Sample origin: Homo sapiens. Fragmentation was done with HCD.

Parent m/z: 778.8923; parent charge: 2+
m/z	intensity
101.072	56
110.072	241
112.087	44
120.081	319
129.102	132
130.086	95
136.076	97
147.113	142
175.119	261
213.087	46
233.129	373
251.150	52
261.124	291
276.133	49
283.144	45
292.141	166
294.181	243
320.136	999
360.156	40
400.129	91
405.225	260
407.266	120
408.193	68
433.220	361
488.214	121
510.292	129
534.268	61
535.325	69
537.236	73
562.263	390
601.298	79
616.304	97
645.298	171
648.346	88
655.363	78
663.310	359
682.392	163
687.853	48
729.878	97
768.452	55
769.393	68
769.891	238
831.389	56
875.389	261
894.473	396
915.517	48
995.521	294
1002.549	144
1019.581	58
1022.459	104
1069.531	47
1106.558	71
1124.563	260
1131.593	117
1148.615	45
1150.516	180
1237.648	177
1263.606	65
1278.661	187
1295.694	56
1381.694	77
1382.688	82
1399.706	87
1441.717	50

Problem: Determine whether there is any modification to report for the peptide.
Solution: Yes, it is modified: cyclisation to pyroglutamate on the N-terminus.

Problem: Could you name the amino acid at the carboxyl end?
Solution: K, that is, lysine.

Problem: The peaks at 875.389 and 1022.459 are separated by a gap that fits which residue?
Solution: gap=147.070; residue=phenylalanine (F); residue mass=147.068

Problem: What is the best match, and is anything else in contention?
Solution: (-17.03)-QAHLETPDFQLFK
Conf.: 99%

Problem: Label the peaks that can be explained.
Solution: [(147.113, "y1"), (294.181, "y2"), (407.266, "y3"), (535.325, "y4"), (682.392, "y5"), (894.473, "y7"), (995.521, "y8"), (1124.563, "y9"), (1237.648, "y10"), (687.853, "y11++"), (320.136, "b3"), (433.220, "b4"), (562.263, "b5"), (663.310, "b6"), (875.389, "b8"), (1022.459, "b9"), (1150.516, "b10"), (1263.606, "b11"), (129.102, "y1-H2O"), (130.086, "y1-NH3"), (1106.558, "y9-H2O"), (645.298, "b6-H2O"), (292.141, "a3"), (405.225, "a4"), (534.268, "a5"), (769.891, "precursor-H2O++"), (213.087, "int PD"), (251.150, "int HL"), (276.133, "int FQ"), (360.156, "int PDF"), (488.214, "int PDFQ"), (601.298, "int PDFQL"), (101.072, "immonium Q"), (110.072, "immonium H"), (120.081, "immonium F")]

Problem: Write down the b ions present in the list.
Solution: b3, b4, b5, b6, b8, b9, b10 and b11.

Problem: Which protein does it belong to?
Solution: Alpha-1B-glycoprotein (A1BG, P04217), residues 50 to 62.

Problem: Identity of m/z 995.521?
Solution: m/z 995.521 is due to y8, that is, the last 8 residues (TPDFQLFK), charge 1+.

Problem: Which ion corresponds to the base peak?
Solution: That's b3 at m/z 320.136, in other words the first 3 residues (QAH), charge 1+.